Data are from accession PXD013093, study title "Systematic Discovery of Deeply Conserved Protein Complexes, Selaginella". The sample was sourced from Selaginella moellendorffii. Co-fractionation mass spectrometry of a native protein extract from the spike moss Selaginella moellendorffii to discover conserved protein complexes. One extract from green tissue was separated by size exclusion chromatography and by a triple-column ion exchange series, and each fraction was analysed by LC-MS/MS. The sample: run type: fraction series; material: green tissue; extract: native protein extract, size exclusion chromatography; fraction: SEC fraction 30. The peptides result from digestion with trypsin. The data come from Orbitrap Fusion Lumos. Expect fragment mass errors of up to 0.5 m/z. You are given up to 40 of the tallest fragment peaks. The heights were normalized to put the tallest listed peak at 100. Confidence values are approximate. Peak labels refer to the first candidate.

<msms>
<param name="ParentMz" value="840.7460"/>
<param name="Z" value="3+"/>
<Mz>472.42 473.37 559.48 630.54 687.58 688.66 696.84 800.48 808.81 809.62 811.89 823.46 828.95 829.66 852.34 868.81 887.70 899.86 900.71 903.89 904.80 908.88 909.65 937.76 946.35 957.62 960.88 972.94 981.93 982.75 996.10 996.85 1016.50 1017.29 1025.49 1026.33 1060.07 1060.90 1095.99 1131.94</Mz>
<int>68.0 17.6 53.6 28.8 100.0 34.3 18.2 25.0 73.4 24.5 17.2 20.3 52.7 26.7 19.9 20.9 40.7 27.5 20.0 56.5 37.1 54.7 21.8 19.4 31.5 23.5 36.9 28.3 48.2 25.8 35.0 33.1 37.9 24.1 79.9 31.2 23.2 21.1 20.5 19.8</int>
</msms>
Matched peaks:
y4	472.42
y5 +S	559.48
y6 +A	630.54
y7 +G	687.58
y8 +L	800.48
y9 +S	887.70
b10	957.62
b21^2+	946.35
b22^2+ +A	981.93
y4 M+1	473.37
y7 M+1	688.66
Shortlist:
1. GGSWNNGNGLSFGGAGTVSLGASPSIR | 90%
Mods: none
Molecular formula: C107H166N34O37
Theoretical neutral mass: 2519.2153 Da
Intensity explained: 34%
Bonds covered: 7 of 26
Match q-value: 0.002